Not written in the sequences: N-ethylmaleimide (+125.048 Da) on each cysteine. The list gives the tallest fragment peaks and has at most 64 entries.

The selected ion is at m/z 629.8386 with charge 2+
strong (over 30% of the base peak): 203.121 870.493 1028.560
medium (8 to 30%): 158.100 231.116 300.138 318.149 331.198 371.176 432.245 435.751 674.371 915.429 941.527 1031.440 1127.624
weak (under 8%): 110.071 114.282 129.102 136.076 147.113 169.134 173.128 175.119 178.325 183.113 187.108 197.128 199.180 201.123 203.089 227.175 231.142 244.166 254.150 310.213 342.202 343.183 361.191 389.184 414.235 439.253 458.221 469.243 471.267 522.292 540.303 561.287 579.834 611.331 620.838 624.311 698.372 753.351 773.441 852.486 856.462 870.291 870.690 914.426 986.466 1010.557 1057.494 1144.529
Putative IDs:
1. MVSAPVLETPSK (almost certain)
PTMs: none
Molecular formula: C55H95N13O18S
Monoisotopic mass: 1257.6639 Da
Error: -1.0 ppm
Matched intensity: 79%
Precursor neutral mass: 1257.663 Da
Order taken from the database: P10-S11
Ion assignments: 147.11 (y1); 331.20 (y3); 432.25 (y4); 561.29 (y5); 674.37 (y6); 773.44 (y7); 870.49 (y8); 435.75 (y8++); 941.53 (y9); 471.27 (y9++); 1028.56 (y10); 1127.62 (y11); 231.12 (b2); 318.15 (b3); 389.18 (b4); 129.10 (y1-H2O); 414.24 (y4-H2O); 852.49 (y8-H2O); 1010.56 (y10-H2O); 300.14 (b3-H2O); 371.18 (b4-H2O); 203.12 (a2); 361.19 (a4); 620.84 (parent-H2O++); 169.13 (PV-CO internal); 187.11 (VS internal); 197.13 (PV internal); 310.21 (PVL internal); 342.20 (VLE internal); 439.25 (PVLE internal); 540.30 (PVLET internal)

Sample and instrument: Species listed for the study: Yarrowia lipolytica and Rhodotorula toruloides. Sample conditions: strain: IFO0880; material: cells; method: label-free data-dependent acquisition, Orbitrap Fusion Lumos. Digestion protease: trypsin. Spectra were acquired by HCD fragmentation.